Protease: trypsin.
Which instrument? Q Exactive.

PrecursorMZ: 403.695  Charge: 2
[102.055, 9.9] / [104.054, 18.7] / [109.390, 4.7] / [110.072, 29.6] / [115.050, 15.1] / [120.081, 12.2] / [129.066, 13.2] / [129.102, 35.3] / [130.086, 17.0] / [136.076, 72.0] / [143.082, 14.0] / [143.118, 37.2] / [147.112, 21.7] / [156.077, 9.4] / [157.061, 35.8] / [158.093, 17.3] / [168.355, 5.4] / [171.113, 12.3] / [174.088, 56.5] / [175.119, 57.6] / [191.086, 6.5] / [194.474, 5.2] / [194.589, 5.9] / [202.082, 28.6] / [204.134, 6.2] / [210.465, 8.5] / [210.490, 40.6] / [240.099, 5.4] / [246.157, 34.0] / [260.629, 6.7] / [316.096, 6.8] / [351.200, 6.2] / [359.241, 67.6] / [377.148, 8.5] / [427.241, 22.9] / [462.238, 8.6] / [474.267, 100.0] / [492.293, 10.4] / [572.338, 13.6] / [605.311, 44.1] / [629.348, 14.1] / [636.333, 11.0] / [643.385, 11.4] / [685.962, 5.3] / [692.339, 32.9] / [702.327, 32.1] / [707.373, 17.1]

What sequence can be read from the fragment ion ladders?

The uncharged mass of the precursor at m/z 403.695 (2+) is 805.375 Da.

We read the y series from the C-terminus, starting from water plus a proton (19.018):
y1 175.119: +156.101 = R
y2 246.157: +71.038 = A
y3 359.241: +113.084 = L/I
y4 474.267: +115.026 = D
y5 605.311: +131.044 = M
y6 692.339: +87.028 = S
Mass difference, last y ion to MH+: 114.04 = N

The sequence assigned to this spectrum is NSMDLAR, and its computed mass is 805.375 Da. Note that the steps do not separate L from I.

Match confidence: 99%
Peak identities: 474.267 y4+ | 359.241 y3+ | 175.119 y1+ | 174.088 a2+ | 605.311 y5+ | 246.157 y2+ | 692.339 y6+ | 202.082 b2+ | 104.054 Imm-M | 158.093 y1-NH3+ | 316.096 b3-NH3+